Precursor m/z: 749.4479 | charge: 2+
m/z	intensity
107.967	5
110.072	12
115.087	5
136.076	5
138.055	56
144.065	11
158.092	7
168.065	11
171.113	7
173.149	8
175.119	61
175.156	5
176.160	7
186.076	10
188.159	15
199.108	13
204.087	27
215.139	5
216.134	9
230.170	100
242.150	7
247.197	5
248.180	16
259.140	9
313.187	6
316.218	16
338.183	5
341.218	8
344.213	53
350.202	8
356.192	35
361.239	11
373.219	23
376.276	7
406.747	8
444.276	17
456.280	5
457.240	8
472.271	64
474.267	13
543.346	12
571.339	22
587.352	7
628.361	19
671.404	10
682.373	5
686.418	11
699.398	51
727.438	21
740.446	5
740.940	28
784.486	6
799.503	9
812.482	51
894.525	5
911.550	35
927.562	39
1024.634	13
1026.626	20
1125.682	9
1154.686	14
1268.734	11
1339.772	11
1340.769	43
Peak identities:
230.170  tag ion
472.271  b(2)
175.119  y(1)
344.213  b(1)
699.398  b(5)
812.482  b(6)
927.562  y(9)
356.192  y(3)-NH3
911.550  b(7)
740.940  prec-NH3^2
373.219  y(3)
571.339  b(3)
1026.626  y(10)
628.361  b(4)
444.276  a(2)
316.218  a(1)
1154.686  y(11)
1024.634  b(8)
199.108  internal TP
474.267  y(4)
543.346  a(3)
686.418  y(6)
671.404  a(5)
1125.682  b(9)
799.503  y(7)
259.140  y(2)-NH3
341.218  internal VGAI
457.240  y(4)-NH3
587.352  y(5)
158.092  y(1)-NH3
171.113  internal TP-CO
242.150  internal GAI
784.486  a(6)
740.446  prec-H2O^2
894.525  b(7)-NH3
682.373  b(5)-NH3
215.139  internal IT
Putative peptide: [TMT6plex]-NQVGAIVITPTR
Match probability: 0.99
Modified residues: a TMT 6/10/11-plex tag on the N-terminus; Formula: C63[13C]4H117N18[15N]O19; Monoisotopic mass: 1496.8878 Da; Error: -4.3 ppm; Explained intensity: 70%; Backbone bonds with an ion: 10 of 11; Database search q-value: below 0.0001; From protein: ATP-dependent RNA helicase DDX55 (Ddx55, Q6ZPL9); Protein positions: 81-92; Species: Mus musculus; Measured neutral mass: 1496.881 Da; Order taken from the database: P10-T11

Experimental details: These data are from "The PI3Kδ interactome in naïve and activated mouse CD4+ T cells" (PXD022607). Sample: Mus musculus. Sample details: material: CD4+ T cell blasts; extract: streptavidin affinity purification; mixed: p110δ-AviTag vs control pull-down, unstimulated vs TCR-stimulated. The peptides come from proteins digested with trypsin. Instrument: Q Exactive Plus (fragmentation by HCD).